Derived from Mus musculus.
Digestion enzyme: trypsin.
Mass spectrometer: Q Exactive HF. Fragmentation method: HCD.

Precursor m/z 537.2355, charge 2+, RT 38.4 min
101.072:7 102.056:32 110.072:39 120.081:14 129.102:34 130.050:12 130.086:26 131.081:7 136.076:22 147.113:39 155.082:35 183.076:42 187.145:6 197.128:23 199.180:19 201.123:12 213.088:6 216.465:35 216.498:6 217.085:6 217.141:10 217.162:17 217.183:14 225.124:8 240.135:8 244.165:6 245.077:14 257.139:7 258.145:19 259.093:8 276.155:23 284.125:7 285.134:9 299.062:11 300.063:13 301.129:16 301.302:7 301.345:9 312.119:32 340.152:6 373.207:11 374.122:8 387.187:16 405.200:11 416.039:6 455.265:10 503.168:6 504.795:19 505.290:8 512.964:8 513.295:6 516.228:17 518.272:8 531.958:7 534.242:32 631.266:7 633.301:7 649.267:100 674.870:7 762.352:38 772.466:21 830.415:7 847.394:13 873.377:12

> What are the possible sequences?
(pyro)-QAELDEEEK (near certain)

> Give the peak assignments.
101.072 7 Q immonium
102.056 32 E immonium
110.072 39 ?
120.081 14 ?
129.102 34 y1-18
130.050 12 ?
130.086 26 y1-17
131.081 7 ?
136.076 22 ?
147.113 39 y1
155.082 35 a2
183.076 42 b2
187.145 6 ?
197.128 23 ?
199.180 19 ?
201.123 12 ?
213.088 6 ?
216.465 35 ?
216.498 6 ?
217.085 6 ?
217.141 10 ?
217.162 17 ?
217.183 14 ?
225.124 8 ?
240.135 8 ?
244.165 6 ?
245.077 14 internal-DE
257.139 7 ?
258.145 19 y2-18
259.093 8 internal-EE
276.155 23 y2
284.125 7 a3
285.134 9 ?
299.062 11 ?
300.063 13 ?
301.129 16 ?
301.302 7 ?
301.345 9 ?
312.119 32 b3
340.152 6 ?
373.207 11 ?
374.122 8 internal-DEE
387.187 16 y3-18
405.200 11 y3
416.039 6 ?
455.265 10 ?
503.168 6 ?
504.795 19 ?
505.290 8 ?
512.964 8 ?
513.295 6 ?
516.228 17 y4-18
518.272 8 ?
531.958 7 ?
534.242 32 y4
631.266 7 ?
633.301 7 ?
649.267 100 y5
674.870 7 ?
762.352 38 y6
772.466 21 ?
830.415 7 ?
847.394 13 ?
873.377 12 y7-18

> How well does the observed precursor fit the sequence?
Theoretical m/z = 537.2353, thus error = +0.4 ppm.

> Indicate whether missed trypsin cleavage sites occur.
Missed sites: 0.

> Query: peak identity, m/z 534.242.
Ion y4 is the peak at m/z 534.242: the last 4 residues (EEEK), charge 1+.